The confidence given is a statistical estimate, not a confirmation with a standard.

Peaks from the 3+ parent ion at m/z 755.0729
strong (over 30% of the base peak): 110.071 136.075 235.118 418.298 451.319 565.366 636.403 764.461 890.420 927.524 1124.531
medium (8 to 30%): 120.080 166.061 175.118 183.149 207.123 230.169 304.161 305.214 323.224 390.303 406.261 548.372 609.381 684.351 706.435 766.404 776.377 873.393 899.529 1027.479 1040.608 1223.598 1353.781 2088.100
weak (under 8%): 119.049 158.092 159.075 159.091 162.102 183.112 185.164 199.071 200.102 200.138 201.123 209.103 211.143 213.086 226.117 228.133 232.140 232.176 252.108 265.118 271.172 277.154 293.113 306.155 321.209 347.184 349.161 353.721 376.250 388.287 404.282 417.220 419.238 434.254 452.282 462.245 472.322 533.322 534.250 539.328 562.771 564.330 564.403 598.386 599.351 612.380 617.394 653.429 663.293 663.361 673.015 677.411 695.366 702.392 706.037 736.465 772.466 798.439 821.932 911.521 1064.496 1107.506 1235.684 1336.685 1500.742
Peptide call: [TMTpro]-IFAQYLVPHNLETEER (prob. 0.99)
Mods: a TMTpro tag on the N-terminus
Matched intensity: 67%
Protein match: Sister chromatid cohesion protein PDS5 homolog A (Pds5a, Q6A026)
Location: 467-482
Protein's organism: Mus musculus
Neutral mass: 2262.197 Da
Order not fixed by the main ion series: T13-E14
Fragment ions: 110.071 = immonium H | 120.080 = immonium F | 136.075 = immonium Y | 158.092 = y1-NH3 | 175.118 = y1 | 200.102 = int(AQ) | 200.138 = int(NL-CO) | 207.123 = int(PH-CO) | 228.133 = int(NL) | 235.118 = int(PH) | 252.108 = int(HN) | 277.154 = int(YL) | 304.161 = y2 | 305.214 = cleaved tag | 349.161 = int(PHN) | 390.303 = a1 | 418.298 = b1 | 462.245 = int(PHNL) | 534.250 = y4 | 562.771 = y9(2+) | 565.366 = b2 | 636.403 = b3 | 663.293 = y5 | 736.465 = a4 | 764.461 = b4 | 776.377 = y6 | 873.393 = y7-NH3 | 890.420 = y7 | 899.529 = a5 | 927.524 = b5 | 1027.479 = y8 | 1040.608 = b6 | 1107.506 = y9-NH3 | 1124.531 = y9 | 1223.598 = y10 | 1336.685 = y11

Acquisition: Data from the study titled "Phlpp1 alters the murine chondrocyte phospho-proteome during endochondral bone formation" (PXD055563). The sample material stems from Mus musculus. Recorded for this sample: material: chondrocytes; extract: total protein (unenriched); fraction: 03. Peptides were produced with trypsin as the protease. Instrument = Orbitrap Fusion Lumos.